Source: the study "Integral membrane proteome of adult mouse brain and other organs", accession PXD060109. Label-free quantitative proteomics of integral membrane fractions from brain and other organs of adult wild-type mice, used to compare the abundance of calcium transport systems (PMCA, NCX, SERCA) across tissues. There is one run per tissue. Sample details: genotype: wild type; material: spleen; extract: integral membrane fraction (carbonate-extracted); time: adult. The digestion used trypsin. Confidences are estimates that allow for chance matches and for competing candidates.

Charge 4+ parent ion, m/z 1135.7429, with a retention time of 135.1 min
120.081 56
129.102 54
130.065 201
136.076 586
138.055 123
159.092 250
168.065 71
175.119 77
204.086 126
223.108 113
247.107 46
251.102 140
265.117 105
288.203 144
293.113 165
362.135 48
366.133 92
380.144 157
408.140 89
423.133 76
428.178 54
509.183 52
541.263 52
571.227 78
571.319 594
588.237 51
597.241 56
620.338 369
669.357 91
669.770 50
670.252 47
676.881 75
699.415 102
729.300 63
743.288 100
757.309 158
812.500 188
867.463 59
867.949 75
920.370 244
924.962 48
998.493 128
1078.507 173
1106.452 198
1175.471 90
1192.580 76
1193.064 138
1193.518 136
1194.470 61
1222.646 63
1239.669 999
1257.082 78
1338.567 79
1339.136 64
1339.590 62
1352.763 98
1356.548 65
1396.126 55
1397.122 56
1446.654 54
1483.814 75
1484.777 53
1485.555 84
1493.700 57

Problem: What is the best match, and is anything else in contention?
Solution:
1) TM(ox)GHQWYWSYEYTDYEDLC(cam)FDSYMIPTNDLKPGELR (0.99)

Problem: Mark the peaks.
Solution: {"120.081": "imm F", "136.076": "imm Y", "159.092": "imm W", "175.119": "y1", "223.108": "internal SY-CO", "247.107": "internal YT-H2O", "251.102": "internal SY", "265.117": "internal YT", "288.203": "y2", "293.113": "internal YE", "362.135": "internal SYE-H2O", "380.144": "internal SYE", "408.140": "internal DYE", "423.133": "internal C(cam)FD", "428.178": "internal PTND", "541.263": "internal PTNDL", "571.227": "b5", "571.319": "y5", "588.237": "b9-H2O(2+)", "597.241": "b9(2+)", "620.338": "y11(2+)", "669.357": "internal PTNDLK", "669.770": "b10-H2O(2+)", "676.881": "y12(2+)", "699.415": "y6", "743.288": "b11(2+)", "757.309": "b6", "812.500": "y7", "920.370": "b7", "924.962": "y16(2+)", "998.493": "y17(2+)", "1078.507": "y18(2+)", "1106.452": "b8", "1175.471": "b9-H2O", "1192.580": "y20(2+)", "1222.646": "y11-NH3", "1239.669": "y11", "1257.082": "y21(2+)", "1352.763": "y12", "1356.548": "b10", "1396.126": "y23(2+)", "1446.654": "y24(2+)", "1483.814": "y13"}

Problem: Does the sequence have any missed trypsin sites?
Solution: Count: 0.

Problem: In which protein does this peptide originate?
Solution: Cytochrome c oxidase subunit 2 (Mtco2, P00405), residues 99 to 134 (other genes whose proteins hold it: 1).

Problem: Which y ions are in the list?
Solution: y1, y2, y5, y6, y7, y11, y12, y13, y16, y17, y18, y20, y21, y23 and y24.

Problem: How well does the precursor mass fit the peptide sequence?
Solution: Compared with the calculated m/z (1135.7434), the error amounts to -0.5 ppm.